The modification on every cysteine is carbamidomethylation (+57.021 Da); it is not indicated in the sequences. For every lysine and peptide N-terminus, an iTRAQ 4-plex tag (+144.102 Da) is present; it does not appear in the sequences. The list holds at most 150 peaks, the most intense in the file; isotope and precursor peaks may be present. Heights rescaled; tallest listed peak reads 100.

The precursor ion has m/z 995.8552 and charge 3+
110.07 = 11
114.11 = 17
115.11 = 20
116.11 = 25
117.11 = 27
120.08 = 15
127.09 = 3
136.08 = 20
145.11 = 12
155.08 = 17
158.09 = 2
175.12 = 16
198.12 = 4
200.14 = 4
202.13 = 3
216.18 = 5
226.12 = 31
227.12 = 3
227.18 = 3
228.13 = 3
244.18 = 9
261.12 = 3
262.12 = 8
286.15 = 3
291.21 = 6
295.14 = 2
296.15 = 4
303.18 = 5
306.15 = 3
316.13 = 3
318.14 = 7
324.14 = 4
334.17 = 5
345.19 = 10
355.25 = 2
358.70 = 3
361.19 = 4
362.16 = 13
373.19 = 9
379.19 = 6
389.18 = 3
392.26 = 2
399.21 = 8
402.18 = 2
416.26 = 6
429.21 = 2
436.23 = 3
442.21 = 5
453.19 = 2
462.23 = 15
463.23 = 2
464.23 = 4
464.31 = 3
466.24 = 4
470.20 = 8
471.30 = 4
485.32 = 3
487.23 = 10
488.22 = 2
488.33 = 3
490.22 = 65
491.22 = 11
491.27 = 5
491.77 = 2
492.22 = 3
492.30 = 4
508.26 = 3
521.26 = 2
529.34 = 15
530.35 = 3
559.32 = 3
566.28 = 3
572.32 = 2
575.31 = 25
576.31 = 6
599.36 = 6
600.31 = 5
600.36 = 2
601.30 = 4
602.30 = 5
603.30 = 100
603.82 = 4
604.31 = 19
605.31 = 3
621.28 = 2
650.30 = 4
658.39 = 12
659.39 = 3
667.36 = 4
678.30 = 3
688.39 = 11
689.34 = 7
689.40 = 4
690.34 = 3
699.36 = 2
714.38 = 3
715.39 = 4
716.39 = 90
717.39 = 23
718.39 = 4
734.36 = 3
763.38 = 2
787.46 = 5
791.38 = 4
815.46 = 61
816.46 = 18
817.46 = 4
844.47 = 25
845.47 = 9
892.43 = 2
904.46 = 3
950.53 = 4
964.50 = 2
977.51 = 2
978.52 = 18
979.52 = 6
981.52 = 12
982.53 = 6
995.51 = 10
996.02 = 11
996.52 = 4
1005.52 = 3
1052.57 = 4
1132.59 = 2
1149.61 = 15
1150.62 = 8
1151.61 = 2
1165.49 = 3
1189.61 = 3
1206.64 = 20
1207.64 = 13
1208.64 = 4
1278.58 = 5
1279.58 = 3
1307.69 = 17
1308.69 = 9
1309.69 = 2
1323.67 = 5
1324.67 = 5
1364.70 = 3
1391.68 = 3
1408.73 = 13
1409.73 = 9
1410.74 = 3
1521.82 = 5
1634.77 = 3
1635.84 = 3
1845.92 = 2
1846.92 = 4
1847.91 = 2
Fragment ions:
| m/z | ion |
|---|---|
| 175.12 | y1 |
| 303.18 | y2 |
| 416.26 | y3 |
| 529.34 | y4 |
| 658.39 | y5 |
| 844.47 | y6 |
| 981.52 | y7 |
| 491.27 | y7²⁺ |
| 1052.57 | y8 |
| 1149.61 | y9 |
| 575.31 | y9²⁺ |
| 1206.64 | y10 |
| 603.82 | y10²⁺ |
| 1307.69 | y11 |
| 1408.73 | y12 |
| 1521.82 | y13 |
| 202.13 | b1 |
| 362.16 | b2 |
| 490.22 | b3 |
| 603.30 | b4 |
| 716.39 | b5 |
| 815.46 | b6 |
| 978.52 | b7 |
| 1132.59 | b9 |
| 158.09 | y1-NH3 |
| 286.15 | y2-NH3 |
| 964.50 | y7-NH3 |
| 1189.61 | y10-NH3 |
| 699.36 | b5-NH3 |
| 334.17 | a2 |
| 462.23 | a3 |
| 688.39 | a5 |
| 787.46 | a6 |
| 950.53 | a7 |
| 127.09 | internal-PG-CO |
| 155.08 | internal-PG |
| 200.14 | internal-NL-CO |
| 226.12 | internal-PGA |
| 227.18 | internal-LL |
| 228.13 | internal-NL |
| 261.12 | internal-YP |
| 262.12 | internal-FN |
| 296.15 | internal-HW-CO |
| 306.15 | internal-PAH |
| 316.13 | internal-WE |
| 318.14 | internal-YPG |
| 324.14 | internal-HW |
| 373.19 | internal-PGAF |
| 389.18 | internal-YPGA |
| 402.18 | internal-CQL |
| 429.21 | internal-WEL |
| 453.19 | internal-HWE |
| 487.23 | internal-PGAFN |
| 566.28 | internal-HWEL |
| 600.31 | internal-PGAFNL |
| 621.28 | internal-PAHWE |
| 734.36 | internal-PAHWEL |
| 110.07 | Imm-H |
| 120.08 | Imm-F |
| 136.08 | Imm-Y |
| 145.11 | whole tag |
| 114.11 | tag reporter |
| 115.11 | tag reporter |
| 116.11 | tag reporter |
| 117.11 | tag reporter |
| 227.12 | internal-PGA M+1 |
| 463.23 | a3 M+1 |
| 491.22 | b3 M+1 |
| 491.77 | y7²⁺ M+1 |
| 492.22 | b3 M+2 |
| 530.35 | y4 M+1 |
| 604.31 | b4 M+1 |
| 605.31 | b4 M+2 |
| 659.39 | y5 M+1 |
| 689.40 | a5 M+1 |
| 717.39 | b5 M+1 |
| 718.39 | b5 M+2 |
| 816.46 | b6 M+1 |
| 817.46 | b6 M+2 |
| 845.47 | y6 M+1 |
| 979.52 | b7 M+1 |
| 982.53 | y7 M+1 |
| 1150.62 | y9 M+1 |
| 1207.64 | y10 M+1 |
| 1208.64 | y10 M+2 |
| 1308.69 | y11 M+1 |
| 1309.69 | y11 M+2 |
| 1409.73 | y12 M+1 |
| 1410.74 | y12 M+2 |
Peptide: GCQLLVYPGAFNLTTGPAHWELLQR - almost certain
Modified residues: only the fixed ones
Precursor error: -0.5 ppm
Share of listed intensity explained: 81%
Bond coverage: 21 of 24
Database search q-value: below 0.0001
Neutral mass: 2984.544 Da

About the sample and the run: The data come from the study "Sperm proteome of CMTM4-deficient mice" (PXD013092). The sample analysed here came from Mus musculus. Recorded for this sample: material: sperm; itraq mix: Cmtm4 knockout and wild type. Peptides were produced with trypsin as the protease. Instrument = Q Exactive.